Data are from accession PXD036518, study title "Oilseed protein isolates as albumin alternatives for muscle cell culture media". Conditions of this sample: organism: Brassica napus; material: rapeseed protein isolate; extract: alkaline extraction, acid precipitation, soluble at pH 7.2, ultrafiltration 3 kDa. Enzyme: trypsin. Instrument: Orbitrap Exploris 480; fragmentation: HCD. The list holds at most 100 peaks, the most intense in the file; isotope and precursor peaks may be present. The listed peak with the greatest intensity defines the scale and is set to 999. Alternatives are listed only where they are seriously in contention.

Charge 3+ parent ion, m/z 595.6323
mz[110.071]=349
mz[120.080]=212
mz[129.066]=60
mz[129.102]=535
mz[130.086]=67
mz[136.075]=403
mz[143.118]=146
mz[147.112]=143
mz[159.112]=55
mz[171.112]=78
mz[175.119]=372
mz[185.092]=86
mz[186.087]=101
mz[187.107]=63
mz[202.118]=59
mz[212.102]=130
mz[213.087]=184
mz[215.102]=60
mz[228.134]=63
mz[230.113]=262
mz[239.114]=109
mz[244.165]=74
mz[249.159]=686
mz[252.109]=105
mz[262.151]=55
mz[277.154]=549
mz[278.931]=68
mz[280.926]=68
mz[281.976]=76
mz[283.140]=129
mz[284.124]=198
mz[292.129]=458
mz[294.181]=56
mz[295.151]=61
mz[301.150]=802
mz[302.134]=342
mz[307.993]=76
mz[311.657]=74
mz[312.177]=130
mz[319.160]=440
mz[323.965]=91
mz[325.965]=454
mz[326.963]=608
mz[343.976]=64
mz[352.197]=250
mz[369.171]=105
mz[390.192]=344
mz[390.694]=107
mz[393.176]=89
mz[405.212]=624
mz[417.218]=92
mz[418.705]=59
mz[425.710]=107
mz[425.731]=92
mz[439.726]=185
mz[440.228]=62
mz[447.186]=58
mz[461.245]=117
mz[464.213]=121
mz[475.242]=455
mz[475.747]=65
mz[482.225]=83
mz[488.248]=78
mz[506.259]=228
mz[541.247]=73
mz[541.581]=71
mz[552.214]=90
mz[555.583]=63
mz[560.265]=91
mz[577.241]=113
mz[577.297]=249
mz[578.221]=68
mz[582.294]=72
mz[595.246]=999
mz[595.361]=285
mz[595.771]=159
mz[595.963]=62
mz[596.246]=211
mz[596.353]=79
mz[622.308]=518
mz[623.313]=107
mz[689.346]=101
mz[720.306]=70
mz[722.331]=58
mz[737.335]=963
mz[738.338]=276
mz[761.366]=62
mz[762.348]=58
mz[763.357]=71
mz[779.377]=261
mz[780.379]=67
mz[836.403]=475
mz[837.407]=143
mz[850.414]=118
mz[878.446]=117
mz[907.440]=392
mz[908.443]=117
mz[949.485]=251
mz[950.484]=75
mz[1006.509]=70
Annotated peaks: 175.119 y(1), 312.177 y(2), 475.242 y(3), 622.308 y(4), 311.657 y(4)^2, 737.335 y(5), 369.171 y(5)^2, 836.403 y(6), 418.705 y(6)^2, 907.440 y(7), 1006.509 y(8), 779.377 b(7), 390.192 b(7)^2, 878.446 b(8), 439.726 b(8)^2, 949.485 b(9), 582.294 b(11)^2, 295.151 y(2)-17, 720.306 y(5)-17, 761.366 b(7)-18, 762.348 b(7)-17, 110.071 immonium H, 120.080 immonium F, 136.075 immonium Y, 390.694 b(7)^2 isotope, 440.228 b(8)^2 isotope, 623.313 y(4) isotope, 738.338 y(5) isotope, 780.379 b(7) isotope, 837.407 y(6) isotope, 908.443 y(7) isotope, 950.484 b(9) isotope
Peptide call: VKNHNADVAVDFYHR
Match probability: 98%
Modifications: none; Theoretical neutral mass: 1783.8754 Da; Matched intensity: 36%; Bond coverage: 8 of 14; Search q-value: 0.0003